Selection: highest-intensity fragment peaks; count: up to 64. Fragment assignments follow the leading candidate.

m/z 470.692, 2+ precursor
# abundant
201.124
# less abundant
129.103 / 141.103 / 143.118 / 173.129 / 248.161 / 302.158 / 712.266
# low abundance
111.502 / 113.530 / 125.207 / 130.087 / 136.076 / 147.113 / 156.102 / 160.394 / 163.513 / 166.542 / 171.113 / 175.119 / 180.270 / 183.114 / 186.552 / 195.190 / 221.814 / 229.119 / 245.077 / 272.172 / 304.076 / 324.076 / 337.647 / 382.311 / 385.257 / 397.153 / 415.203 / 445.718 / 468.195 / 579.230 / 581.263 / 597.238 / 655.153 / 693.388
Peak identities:
y1-H2O 129.10
y1-NH3 130.09
y1 147.11
a2 201.12
b2 229.12
internal-DE 245.08
y2 248.16
y4 468.20
y5-H2O 579.23
y5 597.24
y6 712.27
Best candidate: DLDEC(mmts)ATK 99%
Modifications: methylthio (MMTS) blocking on C5
Elemental formula: C36H61N9O16S2
Explained intensity: 49%
Bond coverage: 5 of 7
Source protein: Fibrillin-1 (Fbn1, Q61554)
Location: 2487-2494

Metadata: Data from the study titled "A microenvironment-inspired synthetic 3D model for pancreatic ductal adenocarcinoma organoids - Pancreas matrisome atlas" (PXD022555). The origin of the sample is Mus musculus. Experimental condition: strain: C57BL/6; material: pancreas; health: normal; extract: extracellular matrix proteins. The protease here was trypsin. Instrument | Q Exactive HF-X.